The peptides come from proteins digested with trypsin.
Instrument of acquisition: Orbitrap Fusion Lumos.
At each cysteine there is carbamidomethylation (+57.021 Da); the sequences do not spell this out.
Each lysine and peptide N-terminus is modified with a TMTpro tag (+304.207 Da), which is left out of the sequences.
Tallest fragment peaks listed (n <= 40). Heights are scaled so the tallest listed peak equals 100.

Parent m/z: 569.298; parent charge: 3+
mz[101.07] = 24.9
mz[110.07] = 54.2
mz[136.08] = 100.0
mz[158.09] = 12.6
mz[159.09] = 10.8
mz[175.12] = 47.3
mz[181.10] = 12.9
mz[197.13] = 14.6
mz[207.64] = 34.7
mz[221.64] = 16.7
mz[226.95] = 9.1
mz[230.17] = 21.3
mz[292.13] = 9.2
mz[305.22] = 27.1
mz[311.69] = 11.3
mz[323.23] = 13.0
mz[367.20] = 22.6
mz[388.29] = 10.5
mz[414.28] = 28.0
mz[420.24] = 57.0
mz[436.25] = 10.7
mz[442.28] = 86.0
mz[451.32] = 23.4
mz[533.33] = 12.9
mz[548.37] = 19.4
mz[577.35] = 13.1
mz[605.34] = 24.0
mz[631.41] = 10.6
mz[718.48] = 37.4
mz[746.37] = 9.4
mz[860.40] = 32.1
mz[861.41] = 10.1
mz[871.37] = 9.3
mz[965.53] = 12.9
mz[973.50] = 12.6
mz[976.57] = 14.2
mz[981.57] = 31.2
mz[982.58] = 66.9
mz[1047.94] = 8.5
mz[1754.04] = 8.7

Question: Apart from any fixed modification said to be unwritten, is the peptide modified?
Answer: None.

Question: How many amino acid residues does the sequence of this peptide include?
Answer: The peptide has 10 residues.

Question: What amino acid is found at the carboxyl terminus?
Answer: Arginine, written R.

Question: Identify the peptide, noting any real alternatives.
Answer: HYQINQQWER
Probability correct: 99%

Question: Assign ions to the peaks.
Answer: 136.08 is imm(Y), 442.28 is b1+, 110.07 is imm(H), 175.12 is y1+, 860.40 is y6+, 414.28 is a1+, 305.22 is cleaved tag, 101.07 is imm(Q), 605.34 is b2+, 367.20 is b3++, 221.64 is b1++, 577.35 is a2+, 973.50 is y7+, 158.09 is y1-NH3+, 159.09 is imm(W), 746.37 is y5+, 292.13 is YQ internal

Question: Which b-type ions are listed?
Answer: b1, b2 and b3.

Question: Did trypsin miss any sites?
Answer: No.

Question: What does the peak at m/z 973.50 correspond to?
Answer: Identity of m/z 973.50: y7+ - the last 7 residues (INQQWER), charge 1+.